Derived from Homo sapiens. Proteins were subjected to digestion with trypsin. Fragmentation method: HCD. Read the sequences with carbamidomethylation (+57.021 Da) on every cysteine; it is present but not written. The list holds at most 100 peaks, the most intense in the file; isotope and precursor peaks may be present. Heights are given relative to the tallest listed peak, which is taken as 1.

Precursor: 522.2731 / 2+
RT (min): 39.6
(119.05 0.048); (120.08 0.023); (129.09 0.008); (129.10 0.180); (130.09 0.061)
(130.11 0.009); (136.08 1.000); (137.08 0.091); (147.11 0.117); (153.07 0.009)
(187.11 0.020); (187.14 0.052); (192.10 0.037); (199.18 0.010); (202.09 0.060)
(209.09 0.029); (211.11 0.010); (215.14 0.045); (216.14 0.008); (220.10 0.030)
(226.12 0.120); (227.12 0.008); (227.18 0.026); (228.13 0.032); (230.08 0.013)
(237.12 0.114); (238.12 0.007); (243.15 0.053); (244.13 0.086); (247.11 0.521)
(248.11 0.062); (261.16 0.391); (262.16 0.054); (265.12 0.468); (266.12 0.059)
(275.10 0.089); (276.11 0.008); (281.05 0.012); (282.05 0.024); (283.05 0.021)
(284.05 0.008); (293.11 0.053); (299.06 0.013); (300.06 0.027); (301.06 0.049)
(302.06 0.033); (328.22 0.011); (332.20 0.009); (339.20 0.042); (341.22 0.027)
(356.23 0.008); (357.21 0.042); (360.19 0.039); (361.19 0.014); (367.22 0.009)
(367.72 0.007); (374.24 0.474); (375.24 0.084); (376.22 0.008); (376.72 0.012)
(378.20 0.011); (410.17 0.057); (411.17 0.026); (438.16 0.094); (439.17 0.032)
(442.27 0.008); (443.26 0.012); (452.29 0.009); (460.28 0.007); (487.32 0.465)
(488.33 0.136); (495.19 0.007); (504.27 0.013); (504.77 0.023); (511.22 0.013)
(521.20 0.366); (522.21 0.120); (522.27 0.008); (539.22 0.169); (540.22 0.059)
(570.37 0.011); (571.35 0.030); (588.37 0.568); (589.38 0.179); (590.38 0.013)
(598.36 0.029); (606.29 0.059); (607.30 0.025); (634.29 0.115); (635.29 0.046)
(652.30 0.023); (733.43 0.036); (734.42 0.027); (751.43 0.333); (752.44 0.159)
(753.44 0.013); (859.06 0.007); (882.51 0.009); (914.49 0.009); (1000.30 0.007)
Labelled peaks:
- 147.11: y1 +K
- 261.16: y2 +N
- 374.24: y3 +L
- 487.32: y4 +L
- 588.37: y5 +T
- 751.43: y6 +Y
- 376.22: y6(2+)
- 293.11: b2 +Q(+0.98)Y
- 129.10: y1-H2O
- 130.09: y1-NH3
- 243.15: y2-H2O
- 244.13: y2-NH3
- 356.23: y3-H2O
- 357.21: y3-NH3
- 571.35: y5-NH3
- 733.43: y6-H2O
- 367.22: y6-H2O(2+)
- 275.10: b2-H2O
- 438.16: b3-H2O
- 539.22: b4-H2O
- 652.30: b5-H2O
- 265.12: a2
- 522.27: precursor(2+)
- 187.14: TL-CO internal
- 199.18: LL-CO internal
- 215.14: TL internal
- 227.18: LL internal
- 228.13: LN internal
- 328.22: TLL internal
- 341.22: LLN internal
- 360.19: YTL-H2O internal
- 378.20: YTL internal
- 442.27: TLLN internal
- 136.08: imm(Y)
- 130.11: y1-H2O+i
- 137.08: imm(Y)+i
- 216.14: TL internal+i
- 262.16: y2+i
- 266.12: a2+i
- 276.11: b2-H2O+i
- 361.19: YTL-H2O internal+i
- 367.72: y6-H2O(2+)+i
- 375.24: y3+i
- 439.17: b3-H2O+i
- 488.33: y4+i
- 540.22: b4-H2O+i
- 589.38: y5+i
- 590.38: y5+2i
- 752.44: y6+i
- 753.44: y6+2i
Assignment: Q(+0.98)YYTLLNK
Chance of being right: 99%
Modifications: deamidation on Q1
Calculated monoisotopic mass: 1042.5335 Da
Cleavages seen: 6 of 7
From protein: Ras GTPase-activating protein-binding protein 2 (G3BP2, Q9UN86)
Protein positions: 18-25
Organism: Homo sapiens
Precursor neutral mass: 1042.532 Da
Order taken from the database: Q1-Y2